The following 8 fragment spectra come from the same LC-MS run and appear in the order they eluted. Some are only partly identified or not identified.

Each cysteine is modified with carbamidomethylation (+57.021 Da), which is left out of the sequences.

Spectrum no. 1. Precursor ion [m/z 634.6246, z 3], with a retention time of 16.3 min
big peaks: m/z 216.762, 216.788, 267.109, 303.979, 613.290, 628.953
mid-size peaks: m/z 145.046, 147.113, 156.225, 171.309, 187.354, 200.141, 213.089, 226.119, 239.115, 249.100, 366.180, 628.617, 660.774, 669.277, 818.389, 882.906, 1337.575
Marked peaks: 147.11 [y1 +K], 1337.58 [y12], 669.28 [y12^2+], 818.39 [y15^2+ +VAK], 882.91 [y16^2+ +E], 267.11 [b2 +HE], 366.18 [b3 +V], 660.77 [y12-NH3^2+], 249.10 [b2-H2O], 239.12 [a2], 613.29 [p-CH4SO^3+], 628.62 [p-H2O^3+], 628.95 [p-NH3^3+], 200.14 [int. AK]
Candidates:
  HEVAKPEM[Oxidation]SENAETAN[Deamidated]K: 0.45
  HEVAKPEM[Oxidation]SEN[Deamidated]AETANK: 0.20
  HEVAKP[Oxidation]EMSEN[Deamidated]AETANK: 0.05
  none of these: 0.30
Precursor neutral mass: 1900.852 Da

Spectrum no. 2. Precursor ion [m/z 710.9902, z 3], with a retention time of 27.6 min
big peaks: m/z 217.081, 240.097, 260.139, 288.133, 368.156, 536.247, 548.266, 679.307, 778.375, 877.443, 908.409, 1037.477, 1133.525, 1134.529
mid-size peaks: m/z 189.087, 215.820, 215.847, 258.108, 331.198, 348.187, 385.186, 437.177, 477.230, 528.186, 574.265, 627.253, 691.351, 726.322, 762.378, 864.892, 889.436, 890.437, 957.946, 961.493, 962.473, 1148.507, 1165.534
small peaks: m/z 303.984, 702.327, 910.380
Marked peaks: 864.89 [y19^2+], 908.41 [y20^2+ +S], 957.95 [y21^2+ +V], 217.08 [b2 +SE], 762.38 [y7-H2O], 910.38 [b21-H2O^2+], 189.09 [a2]
Candidates:
  SEVSGSTSDGSGGSGVGTGDRFK: 0.60
  none of these: 0.40
Precursor neutral mass: 2129.949 Da

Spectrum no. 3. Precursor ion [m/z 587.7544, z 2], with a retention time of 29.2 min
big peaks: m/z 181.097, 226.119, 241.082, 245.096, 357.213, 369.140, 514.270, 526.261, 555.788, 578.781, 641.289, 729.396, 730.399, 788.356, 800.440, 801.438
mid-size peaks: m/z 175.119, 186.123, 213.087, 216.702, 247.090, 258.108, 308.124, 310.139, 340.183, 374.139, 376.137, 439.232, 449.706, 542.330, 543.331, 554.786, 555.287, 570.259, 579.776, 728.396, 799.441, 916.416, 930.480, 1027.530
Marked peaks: 175.12 [y1 +R], 439.23 [y3 +TY], 526.26 [y4 +S], 641.29 [y5 +N[Deamidated]], 788.36 [y6 +F], 916.42 [y7 +Q], 449.71 [y7-H2O^2+], 241.08 [b2-H2O], 369.14 [b3-H2O]
Candidates:
  EEQFN[Deamidated]STYR: 0.99
Calculated monoisotopic mass: 1173.4938 Da
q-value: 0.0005
Precursor neutral mass: 1173.494 Da

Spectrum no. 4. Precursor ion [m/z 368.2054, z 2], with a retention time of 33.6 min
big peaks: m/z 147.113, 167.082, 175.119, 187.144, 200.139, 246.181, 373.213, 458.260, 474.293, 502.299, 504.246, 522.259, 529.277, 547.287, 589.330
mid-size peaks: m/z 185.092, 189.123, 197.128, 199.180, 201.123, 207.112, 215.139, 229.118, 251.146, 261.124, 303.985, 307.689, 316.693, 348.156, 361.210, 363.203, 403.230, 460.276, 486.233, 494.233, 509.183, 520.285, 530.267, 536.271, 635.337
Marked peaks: 189.12 [y2 +LG], 536.27 [y5 +YPS], 200.14 [b2 +AK], 363.20 [b3 +Y], 547.29 [b5 +PS], 529.28 [b5-H2O], 348.16 [int. YPS]
Candidates:
  AKYPSLG: 0.70
  none of these: 0.30
Precursor neutral mass: 734.396 Da

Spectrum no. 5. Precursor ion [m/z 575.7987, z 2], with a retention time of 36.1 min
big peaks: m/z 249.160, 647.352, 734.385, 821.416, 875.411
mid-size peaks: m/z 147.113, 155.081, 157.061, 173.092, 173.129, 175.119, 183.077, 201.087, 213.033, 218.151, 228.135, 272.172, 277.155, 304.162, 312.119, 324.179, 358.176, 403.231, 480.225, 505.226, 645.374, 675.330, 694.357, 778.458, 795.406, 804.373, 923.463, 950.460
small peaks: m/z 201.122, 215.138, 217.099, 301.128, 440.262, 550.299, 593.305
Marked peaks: 175.12 [y1 +R], 480.23 [y4 +MSS], 593.31 [y5 +L], 694.36 [y6 +T], 795.41 [y7 +T], 923.46 [y8 +Q], 228.14 [b2 +LN]
Candidates:
  LNQTTLMSSR: 0.90
Calculated monoisotopic mass: 1149.5812 Da
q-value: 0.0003
Precursor neutral mass: 1149.583 Da

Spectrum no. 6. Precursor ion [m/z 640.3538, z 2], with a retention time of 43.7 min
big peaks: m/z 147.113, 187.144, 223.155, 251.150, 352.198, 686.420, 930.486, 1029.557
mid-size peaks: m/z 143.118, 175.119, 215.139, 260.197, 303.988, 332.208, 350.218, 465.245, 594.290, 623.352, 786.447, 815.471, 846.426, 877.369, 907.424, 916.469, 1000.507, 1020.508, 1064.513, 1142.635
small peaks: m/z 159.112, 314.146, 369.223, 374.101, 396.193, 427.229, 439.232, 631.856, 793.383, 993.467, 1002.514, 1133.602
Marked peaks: 147.11 [y1 +K], 260.20 [y2 +I], 686.42 [y6], 815.47 [y7 +E], 930.49 [y8 +D], 1029.56 [y9 +V], 1142.64 [y10 +L], 251.15 [b2 +HL], 350.22 [b3 +V], 465.25 [b4 +D], 594.29 [b5 +E], 793.38 [b7 +AQ], 907.42 [b8 +N], 1020.51 [b9 +L], 1133.60 [b10 +I], 332.21 [b3-H2O], 1002.51 [b9-H2O], 223.16 [a2], 314.15 [int. AQN], 427.23 [int. AQNL]
Candidates:
  HLVDEAQNLIK: 0.75
  none of these: 0.25
Precursor neutral mass: 1278.693 Da

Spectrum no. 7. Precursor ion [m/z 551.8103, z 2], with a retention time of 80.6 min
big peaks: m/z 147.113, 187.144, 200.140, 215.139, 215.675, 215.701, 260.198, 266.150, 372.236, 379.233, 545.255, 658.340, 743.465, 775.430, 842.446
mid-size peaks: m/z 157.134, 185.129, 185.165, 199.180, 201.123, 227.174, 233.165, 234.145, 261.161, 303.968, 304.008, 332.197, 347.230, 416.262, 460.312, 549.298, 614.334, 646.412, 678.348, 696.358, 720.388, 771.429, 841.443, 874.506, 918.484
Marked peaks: 147.11 [y1 +K], 545.26 [y5], 658.34 [y6 +L], 771.43 [y7 +I], 918.48 [y8 +F], 185.13 [b2 +AL], 332.20 [b3 +F], 157.13 [a2]
Candidates:
  ALFILPDEGK: 0.99
Calculated monoisotopic mass: 1101.6070 Da
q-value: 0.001
Precursor neutral mass: 1101.606 Da

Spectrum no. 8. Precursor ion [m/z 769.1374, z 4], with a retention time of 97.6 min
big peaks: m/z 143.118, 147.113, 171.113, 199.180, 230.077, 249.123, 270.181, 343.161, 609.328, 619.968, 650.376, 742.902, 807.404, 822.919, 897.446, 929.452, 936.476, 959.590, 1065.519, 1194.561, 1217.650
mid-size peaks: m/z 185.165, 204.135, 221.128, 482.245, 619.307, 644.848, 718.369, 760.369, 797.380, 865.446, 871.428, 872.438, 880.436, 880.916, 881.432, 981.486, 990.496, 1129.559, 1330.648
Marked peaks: 650.38 [y5], 959.59 [y8 +PVL], 742.90 [y14^2+], 822.92 [y15^2+ +C], 1330.65 [b12], 230.08 [int. GN[Deamidated]G]
Candidates:
  THWGLSDLTTFAVCPAGN[Deamidated]GQPVLPHLQR: 0.50
  none of these: 0.50
Precursor neutral mass: 3072.520 Da

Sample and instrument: The sample material stems from Bos taurus. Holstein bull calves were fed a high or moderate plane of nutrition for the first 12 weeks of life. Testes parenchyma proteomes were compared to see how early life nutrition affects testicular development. Recorded for this sample: material: testes parenchyma. Enzyme: trypsin. Recorded with HCD fragmentation (instrument: Q Exactive).